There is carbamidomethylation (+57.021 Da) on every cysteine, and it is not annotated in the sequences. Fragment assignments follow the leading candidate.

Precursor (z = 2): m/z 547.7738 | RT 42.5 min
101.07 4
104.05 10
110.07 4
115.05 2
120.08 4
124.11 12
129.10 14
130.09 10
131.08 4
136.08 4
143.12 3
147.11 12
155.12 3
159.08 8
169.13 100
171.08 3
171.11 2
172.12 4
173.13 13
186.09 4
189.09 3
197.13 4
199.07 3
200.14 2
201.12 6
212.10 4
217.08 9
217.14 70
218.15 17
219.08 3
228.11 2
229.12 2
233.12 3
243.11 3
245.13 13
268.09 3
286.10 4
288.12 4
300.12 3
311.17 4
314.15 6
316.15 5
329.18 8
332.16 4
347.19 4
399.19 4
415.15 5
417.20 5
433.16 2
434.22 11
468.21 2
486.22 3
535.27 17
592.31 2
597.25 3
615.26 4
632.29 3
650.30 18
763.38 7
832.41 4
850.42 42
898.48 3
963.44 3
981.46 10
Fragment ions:
104.05 → imm M
129.10 → y1-18
130.09 → y1-17
147.11 → y1
171.08 → int. TS-18
189.09 → int. TS
199.07 → int. DT-18
200.14 → y2-18
201.12 → y2-17
217.08 → int. DT
217.14 → a2
218.15 → y2
219.08 → int. MS
229.12 → int. ID
245.13 → b2
288.12 → int. SEA
314.15 → b3-18
316.15 → int. SID
329.18 → y3-18
332.16 → b3
347.19 → y3
417.20 → y4-17
433.16 → int. DTSE
434.22 → y4
535.27 → y5
632.29 → y6-18
650.30 → y6
763.38 → y7
832.41 → y8-18
850.42 → y8
963.44 → y9-18
981.46 → y9
Leading candidate: IMSIDTSEAK
Reliability: high
Formula: C45H79N11O18S; Calculated mass: 1093.5325 Da; Precursor error: +0.5 ppm; Explained intensity: 59%; Bonds covered: 9 of 9; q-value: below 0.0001; Source protein: Xanthine dehydrogenase/oxidase (Xdh, Q00519); Protein positions: 620-629; Protein's organism: Mus musculus

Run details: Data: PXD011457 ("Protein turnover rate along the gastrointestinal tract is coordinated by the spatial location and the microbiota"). Source organism: Mus musculus. Experimental condition: fraction: SAX fraction pH 11. Proteins were cut into peptides with trypsin. The method of fragmentation was HCD.